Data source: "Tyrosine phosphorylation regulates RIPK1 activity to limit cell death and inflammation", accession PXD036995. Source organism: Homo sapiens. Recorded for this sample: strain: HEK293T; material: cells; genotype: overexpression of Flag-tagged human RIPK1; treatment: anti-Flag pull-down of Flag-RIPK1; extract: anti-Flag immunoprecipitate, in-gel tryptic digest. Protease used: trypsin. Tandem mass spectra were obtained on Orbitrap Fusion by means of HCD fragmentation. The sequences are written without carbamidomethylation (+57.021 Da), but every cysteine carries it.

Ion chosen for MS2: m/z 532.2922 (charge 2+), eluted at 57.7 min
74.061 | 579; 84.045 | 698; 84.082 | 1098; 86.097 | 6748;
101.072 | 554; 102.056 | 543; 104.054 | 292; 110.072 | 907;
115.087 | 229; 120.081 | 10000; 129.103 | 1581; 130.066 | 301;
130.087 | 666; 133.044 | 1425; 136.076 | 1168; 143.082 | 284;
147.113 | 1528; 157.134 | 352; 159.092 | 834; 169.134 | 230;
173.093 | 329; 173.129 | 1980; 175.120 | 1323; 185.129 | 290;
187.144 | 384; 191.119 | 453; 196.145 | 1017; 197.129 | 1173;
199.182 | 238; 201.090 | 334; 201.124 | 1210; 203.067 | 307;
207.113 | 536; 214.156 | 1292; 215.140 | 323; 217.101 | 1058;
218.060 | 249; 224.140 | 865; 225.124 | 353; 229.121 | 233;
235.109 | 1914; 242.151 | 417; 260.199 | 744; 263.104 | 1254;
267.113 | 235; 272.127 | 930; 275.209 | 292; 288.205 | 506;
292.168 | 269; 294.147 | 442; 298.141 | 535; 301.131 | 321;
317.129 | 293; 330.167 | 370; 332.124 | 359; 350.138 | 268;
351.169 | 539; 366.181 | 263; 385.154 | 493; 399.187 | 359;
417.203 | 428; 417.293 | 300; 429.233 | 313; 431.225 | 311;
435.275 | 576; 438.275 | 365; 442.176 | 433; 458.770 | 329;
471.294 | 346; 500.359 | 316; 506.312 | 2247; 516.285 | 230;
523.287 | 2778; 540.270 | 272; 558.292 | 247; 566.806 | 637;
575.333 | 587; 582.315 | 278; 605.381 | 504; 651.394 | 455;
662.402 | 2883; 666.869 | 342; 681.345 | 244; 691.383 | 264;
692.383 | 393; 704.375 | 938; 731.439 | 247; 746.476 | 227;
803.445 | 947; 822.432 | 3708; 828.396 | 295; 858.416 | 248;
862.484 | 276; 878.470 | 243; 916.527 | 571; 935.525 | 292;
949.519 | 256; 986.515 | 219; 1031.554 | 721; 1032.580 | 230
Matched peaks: {"175.120": "y1 +R", "288.205": "y2 +L", "435.275": "y3 +F", "506.312": "y4 +A", "605.381": "y5 +V", "662.402": "y6 +G", "822.432": "y7 +C", "935.525": "y8 +L", "242.151": "b2 +QL", "224.140": "b2-18", "225.124": "b2-17", "385.154": "b3-17", "442.176": "b4-17", "101.072": "a1", "214.156": "a2", "523.287": "parent-18^2", "218.060": "int(CG)", "317.129": "int(CGV)", "84.045": "imm Q-17", "86.097": "imm L/I", "120.081": "imm F", "133.044": "imm C(cam)"}
Proposed peptide: QLCGVAFLR
Confidence: 99%
Modified residues: only the fixed ones
Mass error: +5.1 ppm
Share of listed intensity explained: 48%
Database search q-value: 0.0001
Source protein: Serine/threonine-protein kinase N3 (PKN3, Q6P5Z2)
Species: Homo sapiens
Stretches of unproven order: none
Another precursor seems to contribute: FDSLTDLVEHYKK (3+, m/z 532.28): y1 147.113, b2 263.104, y2 275.209, b3 350.138, y3 438.275, y4 575.333, y5 704.375, y6 803.445, y7 916.527, y8 1031.554